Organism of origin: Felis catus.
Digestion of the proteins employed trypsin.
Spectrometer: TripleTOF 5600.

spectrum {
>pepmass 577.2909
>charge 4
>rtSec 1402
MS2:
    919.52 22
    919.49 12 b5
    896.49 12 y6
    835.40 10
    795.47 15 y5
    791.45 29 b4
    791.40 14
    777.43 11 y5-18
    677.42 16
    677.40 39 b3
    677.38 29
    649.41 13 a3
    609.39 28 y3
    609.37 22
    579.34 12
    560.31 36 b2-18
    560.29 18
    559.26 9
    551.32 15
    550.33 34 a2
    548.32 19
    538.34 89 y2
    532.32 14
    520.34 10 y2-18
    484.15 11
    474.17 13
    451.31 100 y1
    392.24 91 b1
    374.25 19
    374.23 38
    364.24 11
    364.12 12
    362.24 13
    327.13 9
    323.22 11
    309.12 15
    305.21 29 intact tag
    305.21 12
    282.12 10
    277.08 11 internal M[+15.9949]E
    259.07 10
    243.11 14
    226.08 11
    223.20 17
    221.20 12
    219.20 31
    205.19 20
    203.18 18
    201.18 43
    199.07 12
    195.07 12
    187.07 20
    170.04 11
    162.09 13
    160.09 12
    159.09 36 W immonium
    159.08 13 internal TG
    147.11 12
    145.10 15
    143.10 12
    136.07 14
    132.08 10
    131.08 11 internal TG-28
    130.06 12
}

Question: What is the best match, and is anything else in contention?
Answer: {"[+304.2054]-SWVNQM[+15.9949]ESQTGEASK[+304.2054]": 0.99}

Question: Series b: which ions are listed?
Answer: b1, b3, b4 and b5.

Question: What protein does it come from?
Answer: IQ motif containing GTPase activating protein 1 (IQGAP1, A0ABI7Y4J9), residues 1097 to 1111.

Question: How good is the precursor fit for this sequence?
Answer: From the calculated m/z, 577.2940, an error of -5.4 ppm follows.